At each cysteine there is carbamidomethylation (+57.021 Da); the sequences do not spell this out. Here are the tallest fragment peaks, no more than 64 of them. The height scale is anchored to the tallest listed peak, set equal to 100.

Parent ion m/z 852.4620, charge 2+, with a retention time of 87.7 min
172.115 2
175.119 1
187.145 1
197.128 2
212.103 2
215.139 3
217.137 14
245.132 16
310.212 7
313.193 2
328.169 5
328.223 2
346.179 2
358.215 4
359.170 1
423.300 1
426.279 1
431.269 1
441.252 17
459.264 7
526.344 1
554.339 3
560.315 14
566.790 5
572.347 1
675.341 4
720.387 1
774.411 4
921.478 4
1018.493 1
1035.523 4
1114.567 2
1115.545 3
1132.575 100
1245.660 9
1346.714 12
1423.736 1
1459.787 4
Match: MILTLPNFVDGQLSR [99%]
Molecular formula: C76H126N20O22S; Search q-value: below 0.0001; Protein match: Uncharacterized protein (SMACR_07351, A0A8S8ZNR5); Protein's organism: Sordaria macrospora; Neutral mass: 1702.909 Da
Peak labels:
y(1): 175.119
int(LT-CO): 187.145
int(LT-H2O): 197.128
int(PN): 212.103
int(LT): 215.139
a(2): 217.137
b(2): 245.132
int(ILT-H2O): 310.212
int(ILT): 328.223
b(3): 358.215
int(PNF): 359.170
a(4): 431.269
b(4)-H2O: 441.252
b(4): 459.264
b(5)-H2O: 554.339
y(5): 560.315
y(10)++: 566.790
b(5): 572.347
y(6): 675.341
y(7): 774.411
y(8): 921.478
y(9)-NH3: 1018.493
y(9): 1035.523
y(10)-H2O: 1114.567
y(10)-NH3: 1115.545
y(10): 1132.575
y(11): 1245.660
y(12): 1346.714
y(13): 1459.787

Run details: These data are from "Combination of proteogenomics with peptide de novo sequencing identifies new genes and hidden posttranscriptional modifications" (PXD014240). The specimen is from Sordaria macrospora. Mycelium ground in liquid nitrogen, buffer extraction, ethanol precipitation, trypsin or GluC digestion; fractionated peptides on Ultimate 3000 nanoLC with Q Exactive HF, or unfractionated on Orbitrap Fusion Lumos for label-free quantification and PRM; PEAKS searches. Sample conditions: strain: R19027 (wild type); genotype: wild type; genome: PRJNA391581; material: mycelium; time: 7 days; medium: BMM liquid medium; method: trypsin digestion, pH 8. The protein sample was treated with trypsin for digestion.